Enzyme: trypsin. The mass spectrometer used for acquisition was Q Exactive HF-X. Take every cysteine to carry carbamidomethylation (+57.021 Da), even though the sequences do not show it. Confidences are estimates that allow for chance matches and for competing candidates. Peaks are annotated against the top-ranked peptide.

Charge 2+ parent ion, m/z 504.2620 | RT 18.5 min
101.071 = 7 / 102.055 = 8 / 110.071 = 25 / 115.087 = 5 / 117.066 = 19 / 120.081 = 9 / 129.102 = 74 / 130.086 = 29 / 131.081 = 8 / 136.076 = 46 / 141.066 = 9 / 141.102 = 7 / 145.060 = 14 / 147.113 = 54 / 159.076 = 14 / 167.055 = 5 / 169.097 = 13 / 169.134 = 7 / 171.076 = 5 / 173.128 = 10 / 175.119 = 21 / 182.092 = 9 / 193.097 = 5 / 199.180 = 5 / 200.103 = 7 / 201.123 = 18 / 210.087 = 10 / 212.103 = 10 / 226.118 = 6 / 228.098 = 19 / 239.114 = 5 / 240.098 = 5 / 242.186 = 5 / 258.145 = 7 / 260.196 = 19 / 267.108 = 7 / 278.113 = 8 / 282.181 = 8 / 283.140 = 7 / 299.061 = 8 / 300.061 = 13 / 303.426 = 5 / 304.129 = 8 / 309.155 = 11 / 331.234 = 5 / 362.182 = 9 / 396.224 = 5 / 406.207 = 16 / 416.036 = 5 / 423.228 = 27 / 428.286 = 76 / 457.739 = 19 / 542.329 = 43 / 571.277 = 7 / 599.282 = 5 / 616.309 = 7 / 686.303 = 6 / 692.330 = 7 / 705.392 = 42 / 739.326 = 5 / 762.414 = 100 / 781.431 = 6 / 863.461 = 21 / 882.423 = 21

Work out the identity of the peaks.
147.11 -> y1, 260.20 -> y2, 331.23 -> y3, 428.29 -> y4, 542.33 -> y5, 705.39 -> y6, 762.41 -> y7, 863.46 -> y8, 145.06 -> b2, 129.10 -> y1-H2O, 130.09 -> y1-NH3, 242.19 -> y2-H2O, 423.23 -> y8-H2O++, 228.10 -> b3-H2O, 117.07 -> a2, 131.08 -> internal TG-CO, 141.07 -> internal TG-H2O, 141.10 -> internal PA-CO, 159.08 -> internal TG, 169.10 -> internal PA, 212.10 -> internal NP, 278.11 -> internal YN, 282.18 -> internal PAL, 283.14 -> internal NPA, 396.22 -> internal NPAL, 136.08 -> Imm-Y

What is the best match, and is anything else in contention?
GSTGYNPALK (prob. 99%)

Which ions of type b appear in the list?
b2.

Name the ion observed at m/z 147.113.
m/z 147.113: y1, the last residue (K), charge 1+.

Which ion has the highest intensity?
m/z: 762.414 | Ion: y7 | Description: the last 7 residues (GYNPALK), charge 1+

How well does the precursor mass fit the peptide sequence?
The calculated m/z is 504.2615, so the error is +1.1 ppm.